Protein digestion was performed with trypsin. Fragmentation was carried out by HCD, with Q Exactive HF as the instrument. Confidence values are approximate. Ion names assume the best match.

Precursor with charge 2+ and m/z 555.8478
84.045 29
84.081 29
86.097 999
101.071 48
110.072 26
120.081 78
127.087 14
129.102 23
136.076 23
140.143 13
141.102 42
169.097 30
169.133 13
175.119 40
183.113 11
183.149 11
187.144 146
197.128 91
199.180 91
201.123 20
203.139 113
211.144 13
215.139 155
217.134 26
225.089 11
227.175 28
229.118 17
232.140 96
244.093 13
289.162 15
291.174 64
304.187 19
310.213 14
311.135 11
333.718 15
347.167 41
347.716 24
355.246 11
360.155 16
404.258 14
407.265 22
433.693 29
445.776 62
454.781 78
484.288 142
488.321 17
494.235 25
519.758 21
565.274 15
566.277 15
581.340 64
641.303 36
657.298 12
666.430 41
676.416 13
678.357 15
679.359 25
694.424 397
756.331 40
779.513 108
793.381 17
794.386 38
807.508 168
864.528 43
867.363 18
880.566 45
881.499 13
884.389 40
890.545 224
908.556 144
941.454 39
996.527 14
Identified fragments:
  203.139 y2 +LA
  304.187 y3 +T
  355.246 b3 +RVV
  484.288 b4 +E
  581.340 b5 +P
  291.174 b5++
  694.424 b6 +L
  347.716 b6++
  807.508 b7 +I
  404.258 b7++
  908.556 b8 +T
  454.781 b8++
  676.416 b6-H2O
  890.545 b8-H2O
  445.776 b8-H2O++
  666.430 a6
  779.513 a7
  880.566 a8
  183.149 PL-CO internal
  187.144 IT-CO internal
  197.128 IT-H2O internal
  199.180 LI-CO internal
  201.123 VE-CO internal
  211.144 PL internal
  215.139 IT internal
  227.175 LI internal
  229.118 VE internal
  84.045 E-H2O immonium
  86.097 L/I immonium
Sequence: RVVEPLITLA
Conf.: 99%
PTMs: none | Elemental formula: C51H91N13O14 | Calculated monoisotopic mass: 1109.6808 Da | Precursor error: +0.2 ppm | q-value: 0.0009 | Measured neutral mass: 1109.681 Da | Cleavage: one end was not made by the enzyme | Order not shown by the fragments: R1-V3, L9-A10